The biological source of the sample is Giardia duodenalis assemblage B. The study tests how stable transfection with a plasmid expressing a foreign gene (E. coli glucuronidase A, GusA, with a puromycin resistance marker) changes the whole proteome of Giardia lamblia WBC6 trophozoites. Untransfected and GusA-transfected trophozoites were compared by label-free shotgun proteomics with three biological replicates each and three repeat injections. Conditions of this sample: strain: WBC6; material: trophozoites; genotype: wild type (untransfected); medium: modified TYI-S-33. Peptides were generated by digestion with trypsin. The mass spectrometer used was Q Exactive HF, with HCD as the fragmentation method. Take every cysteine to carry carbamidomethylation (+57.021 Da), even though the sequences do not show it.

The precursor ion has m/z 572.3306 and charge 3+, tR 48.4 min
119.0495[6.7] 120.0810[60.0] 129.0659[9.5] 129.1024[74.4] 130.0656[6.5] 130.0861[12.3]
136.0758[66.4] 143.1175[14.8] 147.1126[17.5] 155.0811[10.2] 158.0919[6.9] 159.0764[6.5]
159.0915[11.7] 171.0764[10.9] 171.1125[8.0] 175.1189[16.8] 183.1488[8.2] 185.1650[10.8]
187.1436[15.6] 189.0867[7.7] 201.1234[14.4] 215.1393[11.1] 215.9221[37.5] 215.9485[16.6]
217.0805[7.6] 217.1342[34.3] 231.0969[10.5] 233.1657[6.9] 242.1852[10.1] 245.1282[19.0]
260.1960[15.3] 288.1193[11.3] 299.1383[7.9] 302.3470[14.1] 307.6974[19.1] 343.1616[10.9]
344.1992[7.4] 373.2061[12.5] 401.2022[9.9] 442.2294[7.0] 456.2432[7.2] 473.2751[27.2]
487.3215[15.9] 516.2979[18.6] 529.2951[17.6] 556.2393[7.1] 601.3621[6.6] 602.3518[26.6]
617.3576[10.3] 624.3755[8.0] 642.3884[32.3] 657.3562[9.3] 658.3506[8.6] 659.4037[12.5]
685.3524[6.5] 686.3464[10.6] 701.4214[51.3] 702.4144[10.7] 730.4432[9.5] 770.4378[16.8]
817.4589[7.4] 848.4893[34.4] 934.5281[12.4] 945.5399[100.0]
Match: LKTEGLQPFVDNLLK (near certain, 99%)
Modified residues: none
Matched intensity: 61%
Bond coverage: 11 of 14
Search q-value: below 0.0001
Marked peaks:
147.1126: y1
260.1960: y2
187.1436: y3(2+)
487.3215: y4
602.3518: y5
701.4214: y6
848.4893: y7
945.5399: y8
473.2751: y8(2+)
242.1852: b2
529.2951: b5
642.3884: b6
770.4378: b7
129.1024: y1-18
130.0861: y1-17
624.3755: b6-18
143.1175: internal GL-28
171.1125: internal GL
217.1342: internal PF-28
231.0969: internal TE
245.1282: internal PF
288.1193: internal TEG
343.1616: internal DNL
344.1992: internal PFV
401.2022: internal TEGL
442.2294: internal VDNL
456.2432: internal DNLL
686.3464: internal PFVDNL
120.0810: immonium F